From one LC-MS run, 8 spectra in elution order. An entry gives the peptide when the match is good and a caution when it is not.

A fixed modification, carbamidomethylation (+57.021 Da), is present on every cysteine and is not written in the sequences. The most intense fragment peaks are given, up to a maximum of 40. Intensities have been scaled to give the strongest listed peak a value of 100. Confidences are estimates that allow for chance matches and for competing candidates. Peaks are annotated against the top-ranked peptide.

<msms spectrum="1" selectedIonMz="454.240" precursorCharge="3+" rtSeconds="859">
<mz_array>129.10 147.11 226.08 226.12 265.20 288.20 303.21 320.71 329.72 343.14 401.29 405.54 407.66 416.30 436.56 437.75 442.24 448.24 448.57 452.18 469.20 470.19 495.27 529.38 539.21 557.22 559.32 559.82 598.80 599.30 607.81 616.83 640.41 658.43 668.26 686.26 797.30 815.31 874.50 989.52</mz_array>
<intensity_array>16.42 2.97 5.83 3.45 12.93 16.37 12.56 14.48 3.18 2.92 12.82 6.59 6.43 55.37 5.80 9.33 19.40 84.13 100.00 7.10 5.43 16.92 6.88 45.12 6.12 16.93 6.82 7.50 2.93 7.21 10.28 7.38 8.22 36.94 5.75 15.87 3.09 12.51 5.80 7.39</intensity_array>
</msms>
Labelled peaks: 147.11 -> y1 +K; 303.21 -> y2 +R; 416.30 -> y3 +L; 529.38 -> y4 +L; 265.20 -> y4++; 658.43 -> y5 +E; 329.72 -> y5++; 874.50 -> y7 +SE; 437.75 -> y7++; 989.52 -> y8 +D; 495.27 -> y8++; 559.32 -> y9++ +K; 616.83 -> y10++ +D; 607.81 -> b10++; 129.10 -> y1-H2O; 640.41 -> y5-H2O; 320.71 -> y5-H2O++; 226.08 -> b2-H2O; 469.20 -> b4-H2O; 470.19 -> b4-NH3; 557.22 -> b5-NH3; 686.26 -> b6-NH3; 343.14 -> b6-H2O++; 815.31 -> b7-NH3; 407.66 -> b7-H2O++; 598.80 -> b10-H2O++; 448.24 -> precursor-H2O+++; 448.57 -> precursor-NH3+++; 559.82 -> y9++ iso1
Top candidate: QDKDSEELLRK - 0.99
Theoretical neutral mass: 1359.6994 Da | Matched intensity: 85% | Species: Homo sapiens

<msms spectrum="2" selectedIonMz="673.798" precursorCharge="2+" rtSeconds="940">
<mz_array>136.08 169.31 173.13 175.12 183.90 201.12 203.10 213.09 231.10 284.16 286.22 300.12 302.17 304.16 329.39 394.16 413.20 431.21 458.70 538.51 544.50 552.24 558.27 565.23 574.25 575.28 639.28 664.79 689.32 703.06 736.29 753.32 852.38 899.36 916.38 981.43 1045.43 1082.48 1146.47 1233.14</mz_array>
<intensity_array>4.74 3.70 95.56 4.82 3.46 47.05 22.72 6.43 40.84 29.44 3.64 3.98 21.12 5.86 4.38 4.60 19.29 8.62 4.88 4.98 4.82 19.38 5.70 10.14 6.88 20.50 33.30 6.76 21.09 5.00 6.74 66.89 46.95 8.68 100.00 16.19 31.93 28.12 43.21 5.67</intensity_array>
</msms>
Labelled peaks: 175.12 -> y1 +R; 304.16 -> y2 +E; 552.24 -> y4 +TM[+15.9949]; 639.28 -> y5 +S; 753.32 -> y6 +N; 916.38 -> y7 +Y; 458.70 -> y7++; 1045.43 -> y8 +E; 1146.47 -> y9 +T; 201.12 -> b2 +SL; 302.17 -> b3 +T; 431.21 -> b4 +E; 689.32 -> y6-CH4SO; 736.29 -> y6-NH3; 852.38 -> y7-CH4SO; 899.36 -> y7-NH3; 981.43 -> y8-CH4SO; 1082.48 -> y9-CH4SO; 284.16 -> b3-H2O; 413.20 -> b4-H2O; 173.13 -> a2; 664.79 -> precursor-H2O++; 203.10 -> int(TE-CO); 213.09 -> int(TE-H2O); 231.10 -> int(TE); 394.16 -> int(TEY); 136.08 -> immonium Y
Top candidate: SLTEYNSTM[+15.9949]ER - 0.99
Theoretical neutral mass: 1345.5820 Da | Matched intensity: 90% | Species: Homo sapiens

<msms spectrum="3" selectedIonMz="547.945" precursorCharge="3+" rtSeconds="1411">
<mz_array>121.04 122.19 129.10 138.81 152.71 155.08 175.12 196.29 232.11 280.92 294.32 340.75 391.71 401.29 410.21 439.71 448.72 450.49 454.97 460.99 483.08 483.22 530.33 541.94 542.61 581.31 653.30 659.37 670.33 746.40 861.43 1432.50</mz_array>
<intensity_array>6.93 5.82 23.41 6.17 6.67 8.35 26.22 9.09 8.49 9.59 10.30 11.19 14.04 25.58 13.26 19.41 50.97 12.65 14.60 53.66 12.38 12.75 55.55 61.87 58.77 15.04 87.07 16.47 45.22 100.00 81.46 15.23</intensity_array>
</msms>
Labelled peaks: 175.12 -> y1 +R; 401.29 -> y3 +LL; 530.33 -> y4 +E; 659.37 -> y5 +E; 746.40 -> y6 +S; 861.43 -> y7 +D; 410.21 -> b4; 653.30 -> b6 +QD; 448.72 -> b8++ +KD; 439.71 -> b8-H2O++; 483.22 -> b9-H2O++; 155.08 -> a2; 541.94 -> precursor-H2O+++
Top candidate: [-17.0265]-QAARQDKDSEELLR - 0.99
Theoretical neutral mass: 1640.8118 Da | Matched intensity: 62% | Species: Homo sapiens

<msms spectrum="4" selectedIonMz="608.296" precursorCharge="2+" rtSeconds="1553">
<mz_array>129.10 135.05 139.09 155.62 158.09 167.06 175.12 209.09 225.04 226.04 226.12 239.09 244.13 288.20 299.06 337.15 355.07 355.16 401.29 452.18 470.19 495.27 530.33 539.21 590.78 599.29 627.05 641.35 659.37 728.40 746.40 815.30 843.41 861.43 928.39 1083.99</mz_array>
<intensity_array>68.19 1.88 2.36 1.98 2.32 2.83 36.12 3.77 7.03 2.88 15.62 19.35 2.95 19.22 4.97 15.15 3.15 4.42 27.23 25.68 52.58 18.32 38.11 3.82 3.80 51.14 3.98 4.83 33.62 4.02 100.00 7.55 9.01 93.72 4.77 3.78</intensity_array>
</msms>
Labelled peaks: 175.12 -> y1 +R; 288.20 -> y2 +L; 401.29 -> y3 +L; 530.33 -> y4 +E; 659.37 -> y5 +E; 746.40 -> y6 +S; 861.43 -> y7 +D; 495.27 -> y8++ +K; 355.16 -> b3 +[-17.0265]-QDK; 470.19 -> b4 +D; 815.30 -> b7 +SEE; 928.39 -> b8 +L; 158.09 -> y1-NH3; 728.40 -> y6-H2O; 843.41 -> y7-H2O; 337.15 -> b3-H2O; 452.18 -> b4-H2O; 539.21 -> b5-H2O; 599.29 -> precursor-H2O++; 244.13 -> int(DK)
Top candidate: [-17.0265]-QDKDSEELLR - 0.99
Theoretical neutral mass: 1214.5779 Da | Matched intensity: 79% | Species: Homo sapiens

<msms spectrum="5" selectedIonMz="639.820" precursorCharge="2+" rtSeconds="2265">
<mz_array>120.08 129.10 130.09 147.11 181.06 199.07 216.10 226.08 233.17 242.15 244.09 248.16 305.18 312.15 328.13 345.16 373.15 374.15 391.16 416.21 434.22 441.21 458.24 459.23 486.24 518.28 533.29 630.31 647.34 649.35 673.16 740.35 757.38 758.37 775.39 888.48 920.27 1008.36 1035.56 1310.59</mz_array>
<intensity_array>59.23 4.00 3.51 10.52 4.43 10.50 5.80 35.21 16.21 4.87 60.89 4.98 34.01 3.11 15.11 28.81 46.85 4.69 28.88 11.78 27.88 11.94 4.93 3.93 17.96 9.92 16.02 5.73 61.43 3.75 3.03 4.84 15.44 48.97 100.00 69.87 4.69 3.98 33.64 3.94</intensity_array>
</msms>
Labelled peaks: 147.11 -> y1 +K; 248.16 -> y2 +T; 305.18 -> y3 +G; 434.22 -> y4 +E; 533.29 -> y5 +V; 647.34 -> y6 +N; 775.39 -> y7 +Q; 888.48 -> y8 +L; 1035.56 -> y9 +F; 518.28 -> y9++; 244.09 -> b2 +Q[+0.9840]N; 391.16 -> b3 +F; 129.10 -> y1-H2O; 130.09 -> y1-NH3; 416.21 -> y4-H2O; 630.31 -> y6-NH3; 757.38 -> y7-H2O; 758.37 -> y7-NH3; 226.08 -> b2-H2O; 373.15 -> b3-H2O; 486.24 -> b4-H2O; 216.10 -> a2; 242.15 -> int(LQ); 120.08 -> immonium F
Top candidate: Q[+0.9840]NFLQNVEGTK - 0.98
Theoretical neutral mass: 1277.6252 Da | Matched intensity: 85% | Species: Homo sapiens

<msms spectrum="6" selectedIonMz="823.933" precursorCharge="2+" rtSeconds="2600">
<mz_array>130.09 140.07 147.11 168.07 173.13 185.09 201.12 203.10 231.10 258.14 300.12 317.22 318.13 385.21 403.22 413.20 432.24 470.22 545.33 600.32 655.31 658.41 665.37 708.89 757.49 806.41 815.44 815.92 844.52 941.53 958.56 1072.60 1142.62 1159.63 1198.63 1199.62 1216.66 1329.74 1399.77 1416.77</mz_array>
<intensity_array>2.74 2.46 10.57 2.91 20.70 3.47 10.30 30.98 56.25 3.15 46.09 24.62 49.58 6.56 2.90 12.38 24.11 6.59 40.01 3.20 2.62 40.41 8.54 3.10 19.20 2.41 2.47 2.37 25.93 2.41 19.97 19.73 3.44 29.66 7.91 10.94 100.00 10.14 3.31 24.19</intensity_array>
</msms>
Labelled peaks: 147.11 -> y1 +K; 317.22 -> y3 +GL; 432.24 -> y4 +D; 545.33 -> y5 +L; 658.41 -> y6 +I; 757.49 -> y7 +V; 844.52 -> y8 +S; 958.56 -> y9 +N; 1072.60 -> y10 +N; 1159.63 -> y11 +S; 1216.66 -> y12 +G; 1329.74 -> y13 +L; 665.37 -> y13++; 1416.77 -> y14 +S; 708.89 -> y14++; 231.10 -> b2 +TQ[+0.9840]; 318.13 -> b3 +S; 130.09 -> y1-NH3; 941.53 -> y9-NH3; 1199.62 -> y12-NH3; 600.32 -> y12-NH3++; 300.12 -> b3-H2O; 413.20 -> b4-H2O; 470.22 -> b5-H2O; 203.10 -> a2; 173.13 -> int(SL-CO); 201.12 -> int(SL); 258.14 -> int(SLG)
Top candidate: TQ[+0.9840]SLGSNNSVILDGLK - 0.99
Theoretical neutral mass: 1645.8523 Da | Matched intensity: 94% | Species: Homo sapiens

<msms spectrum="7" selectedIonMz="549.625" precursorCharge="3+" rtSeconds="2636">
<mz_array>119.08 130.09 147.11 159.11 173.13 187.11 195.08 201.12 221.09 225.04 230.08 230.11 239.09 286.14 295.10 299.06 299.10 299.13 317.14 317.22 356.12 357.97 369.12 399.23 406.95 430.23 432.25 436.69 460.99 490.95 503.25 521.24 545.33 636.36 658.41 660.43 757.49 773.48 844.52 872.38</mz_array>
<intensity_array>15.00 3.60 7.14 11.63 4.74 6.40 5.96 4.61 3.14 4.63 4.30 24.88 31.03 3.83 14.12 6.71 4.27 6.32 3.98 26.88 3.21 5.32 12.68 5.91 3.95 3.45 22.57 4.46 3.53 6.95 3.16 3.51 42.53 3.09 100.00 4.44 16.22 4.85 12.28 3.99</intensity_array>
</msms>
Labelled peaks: 147.11 -> y1 +K; 317.22 -> y3 +GL; 159.11 -> y3++; 432.25 -> y4 +D; 545.33 -> y5 +L; 658.41 -> y6 +I; 757.49 -> y7 +V; 844.52 -> y8 +S; 230.11 -> b2 +TQ; 317.14 -> b3 +S; 430.23 -> b4 +L; 130.09 -> y1-NH3; 299.13 -> b3-H2O; 872.38 -> b9-H2O; 173.13 -> int(SL-CO); 187.11 -> int(SV); 201.12 -> int(SL); 230.08 -> int(N[+0.9840]N); 286.14 -> int(LDG); 399.23 -> int(ILDG)
Top candidate: TQSLGSN[+0.9840]NSVILDGLK - 0.50; else TQSLGSNN[+0.9840]SVILDGLK - 0.45
The doubt is over which residue is modified.
Species: Homo sapiens

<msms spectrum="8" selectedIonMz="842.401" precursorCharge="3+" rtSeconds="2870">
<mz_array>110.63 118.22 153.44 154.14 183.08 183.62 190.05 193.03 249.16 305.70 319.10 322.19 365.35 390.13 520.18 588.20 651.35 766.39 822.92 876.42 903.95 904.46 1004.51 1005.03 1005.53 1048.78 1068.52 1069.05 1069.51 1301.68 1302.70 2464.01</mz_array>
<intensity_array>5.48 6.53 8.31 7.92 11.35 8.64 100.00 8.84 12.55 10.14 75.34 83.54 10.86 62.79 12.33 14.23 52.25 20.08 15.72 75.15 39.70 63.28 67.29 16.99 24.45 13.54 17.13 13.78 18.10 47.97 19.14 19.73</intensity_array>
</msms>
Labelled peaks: 322.19 -> y2 +FR; 876.42 -> y7; 1004.51 -> y8 +K; 1301.68 -> y11 +PTV; 651.35 -> y11++; 903.95 -> y15++; 1068.52 -> y18++ +ESI; 190.05 -> b1 +[+42.0106]-M[+15.9949]; 319.10 -> b2 +E; 390.13 -> b3 +A; 588.20 -> b5-H2O
Top candidate: [+42.0106]-M[+15.9949]EAESIYINDPTVKPINDDFR - 0.90
Theoretical neutral mass: 2524.1792 Da | Matched intensity: 66% | Species: Homo sapiens

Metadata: Sample species: Homo sapiens. Peptides were generated by digestion with trypsin. The experiment used HCD for fragmentation.